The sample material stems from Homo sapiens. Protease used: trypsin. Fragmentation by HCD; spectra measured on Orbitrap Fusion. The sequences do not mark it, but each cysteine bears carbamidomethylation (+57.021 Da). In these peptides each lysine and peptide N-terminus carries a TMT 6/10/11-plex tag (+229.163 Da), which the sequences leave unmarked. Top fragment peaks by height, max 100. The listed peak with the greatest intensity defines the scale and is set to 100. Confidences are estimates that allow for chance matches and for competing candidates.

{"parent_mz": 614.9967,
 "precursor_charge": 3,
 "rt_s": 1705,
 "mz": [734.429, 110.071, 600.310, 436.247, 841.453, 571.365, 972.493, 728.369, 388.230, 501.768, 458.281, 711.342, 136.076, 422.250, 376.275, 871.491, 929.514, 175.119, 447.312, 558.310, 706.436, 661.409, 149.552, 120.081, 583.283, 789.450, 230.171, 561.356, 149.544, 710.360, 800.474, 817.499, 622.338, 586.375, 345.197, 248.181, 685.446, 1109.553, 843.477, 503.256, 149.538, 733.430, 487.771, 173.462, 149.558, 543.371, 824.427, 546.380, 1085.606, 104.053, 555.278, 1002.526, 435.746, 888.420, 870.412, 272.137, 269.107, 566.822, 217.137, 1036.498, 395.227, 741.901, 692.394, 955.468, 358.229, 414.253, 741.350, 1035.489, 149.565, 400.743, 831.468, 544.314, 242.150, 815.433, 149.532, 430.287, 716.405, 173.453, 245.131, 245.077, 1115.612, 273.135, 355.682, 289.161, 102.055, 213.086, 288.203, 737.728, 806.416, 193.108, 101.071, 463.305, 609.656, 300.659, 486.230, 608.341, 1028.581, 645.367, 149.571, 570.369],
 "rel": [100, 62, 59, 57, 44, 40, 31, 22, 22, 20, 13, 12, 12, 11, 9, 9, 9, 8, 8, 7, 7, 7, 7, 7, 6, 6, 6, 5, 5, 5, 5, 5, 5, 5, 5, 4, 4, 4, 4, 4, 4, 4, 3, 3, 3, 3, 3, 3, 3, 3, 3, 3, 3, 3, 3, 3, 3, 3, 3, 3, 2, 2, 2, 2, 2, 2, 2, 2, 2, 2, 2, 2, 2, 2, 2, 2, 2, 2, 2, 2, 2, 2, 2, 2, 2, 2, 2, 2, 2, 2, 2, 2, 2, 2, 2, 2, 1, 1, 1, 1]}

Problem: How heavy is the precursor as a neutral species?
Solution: Taking the proton mass 1.00728 off the m/z and then multiplying by 3 gives 1841.968 Da.

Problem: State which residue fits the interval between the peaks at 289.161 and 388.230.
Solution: A difference of 99.069 is observed; it matches valine (V), residue mass 99.068.

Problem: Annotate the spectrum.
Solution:
- 175.12: y1
- 289.16: y2
- 388.23: y3
- 503.26: y4
- 600.31: y5
- 300.66: y5++
- 728.37: y6
- 841.45: y7
- 972.49: y8
- 1109.55: y9
- 555.28: y9++
- 345.20: b1
- 458.28: b2
- 571.37: b3
- 734.43: b4
- 871.49: b5
- 436.25: b5++
- 1002.53: b6
- 501.77: b6++
- 1115.61: b7
- 558.31: b7++
- 622.34: b8++
- 272.14: y2-NH3
- 486.23: y4-NH3
- 583.28: y5-NH3
- 710.36: y6-H2O
- 711.34: y6-NH3
- 355.68: y6-H2O++
- 824.43: y7-NH3
- 955.47: y8-NH3
- 430.29: a2
- 543.37: a3
- 706.44: a4
- 213.09: internal PD
- 217.14: internal ML-CO
- 242.15: internal LQ
- 245.13: internal ML
- 269.11: internal HM
- 101.07: Q immonium
- 104.05: M immonium
- 110.07: H immonium
- 136.08: Y immonium
- 230.17: cleaved tag

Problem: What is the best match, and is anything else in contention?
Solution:
- DLIYHMLQPDVNR | confident, 99%

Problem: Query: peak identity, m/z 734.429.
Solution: The m/z 734.429 peak is b4, meaning the first 4 residues (DLIY), charge 1+.

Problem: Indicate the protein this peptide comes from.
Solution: Testis-specific serine/threonine-protein kinase 1 (TSSK1B, Q9BXA7), residues 247 to 259.

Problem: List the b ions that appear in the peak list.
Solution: b1, b2, b3, b4, b5, b6, b7 and b8.

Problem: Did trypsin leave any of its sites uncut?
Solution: Count: 0.